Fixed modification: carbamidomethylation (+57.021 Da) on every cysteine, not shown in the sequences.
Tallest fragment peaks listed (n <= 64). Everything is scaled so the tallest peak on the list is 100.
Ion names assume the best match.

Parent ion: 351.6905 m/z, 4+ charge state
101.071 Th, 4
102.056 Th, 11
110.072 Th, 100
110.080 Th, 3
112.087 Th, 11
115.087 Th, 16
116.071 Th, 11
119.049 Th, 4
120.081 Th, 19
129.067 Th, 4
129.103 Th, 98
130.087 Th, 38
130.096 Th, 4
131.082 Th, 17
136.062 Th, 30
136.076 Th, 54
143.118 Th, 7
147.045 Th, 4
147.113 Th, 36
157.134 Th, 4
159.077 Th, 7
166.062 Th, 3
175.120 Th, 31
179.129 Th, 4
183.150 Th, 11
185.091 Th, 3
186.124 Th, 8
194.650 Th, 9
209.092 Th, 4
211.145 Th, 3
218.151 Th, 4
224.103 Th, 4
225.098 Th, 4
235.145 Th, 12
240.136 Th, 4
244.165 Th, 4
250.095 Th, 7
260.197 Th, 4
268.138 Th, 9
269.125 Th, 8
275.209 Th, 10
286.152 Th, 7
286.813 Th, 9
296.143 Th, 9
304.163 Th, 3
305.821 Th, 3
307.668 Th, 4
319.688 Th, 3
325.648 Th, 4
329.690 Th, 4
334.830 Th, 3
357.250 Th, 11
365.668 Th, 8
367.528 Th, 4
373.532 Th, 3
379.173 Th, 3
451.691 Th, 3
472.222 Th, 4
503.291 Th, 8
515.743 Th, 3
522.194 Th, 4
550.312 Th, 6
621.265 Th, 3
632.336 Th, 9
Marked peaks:
110.072  imm(H)
129.103  y1-H2O
130.087  y1-NH3
147.113  y1
120.081  b2-H2O++
357.250  y3
268.138  b5-NH3++
101.071  imm(Q)
179.129  y3++
240.136  b2-NH3
325.648  b6-NH3++
472.222  b9-NH3++
260.197  y2
379.173  internal HGSP
515.743  b10-NH3++
319.688  y6++
Peptide call: KQGTHDVHGSPLK
Assignment confidence: 90%
Runners-up: -
PTMs: none
Chemical formula: C60H98N20O19
Explained intensity: 46%
Bond coverage: 4 of 12
Protein's organism: Neurospora crassa

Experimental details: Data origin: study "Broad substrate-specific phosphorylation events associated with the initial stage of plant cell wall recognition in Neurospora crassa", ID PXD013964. Sample origin: Neurospora crassa. Conditions of this sample: strain: FGSC 2489; genotype: wild type; medium: Vogel's salts, pre-grown on 2% sucrose; treatment: cellobiose; dose: 0.5%; time: 2 minute. For digestion, trypsin was used. Analysis was carried out on Q Exactive.